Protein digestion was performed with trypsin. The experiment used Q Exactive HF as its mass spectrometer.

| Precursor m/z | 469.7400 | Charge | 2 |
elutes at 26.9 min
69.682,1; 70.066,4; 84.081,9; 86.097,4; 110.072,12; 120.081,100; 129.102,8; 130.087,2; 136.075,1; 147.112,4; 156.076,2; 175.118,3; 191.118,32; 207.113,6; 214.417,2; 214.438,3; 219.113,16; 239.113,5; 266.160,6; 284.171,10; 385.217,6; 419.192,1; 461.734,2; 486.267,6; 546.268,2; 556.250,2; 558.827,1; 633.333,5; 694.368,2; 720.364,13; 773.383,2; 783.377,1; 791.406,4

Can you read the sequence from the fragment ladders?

Precursor neutral mass is 937.465 Da (m/z 469.7400, charge state 2+).

From the C-terminus, the y series, with water plus one proton (19.018) as its origin:
y1 147.112: +128.094 = K
y2 284.171: +137.059 = H
y3 385.217: +101.046 = T
y4 486.267: +101.050 = T
y5 633.333: +147.066 = F
y6 720.364: +87.031 = S
y7 791.406: +71.042 = A
Spacing between the final y ion and MH+: 147.07 = F

FASFTTHK, calculated mass 937.466 Da, is the peptide that was matched.

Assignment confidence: secure, 99%
Peak identities: 84.081 immonium K-17; 110.072 immonium H; 120.081 immonium F; 129.102 y1-18; 130.087 y1-17; 147.112 y1; 191.118 a2; 219.113 b2; 239.113 internal-TH; 266.160 y2-18; 284.171 y2; 385.217 y3; 486.267 y4; 633.333 y5; 720.364 y6; 773.383 y7-18; 791.406 y7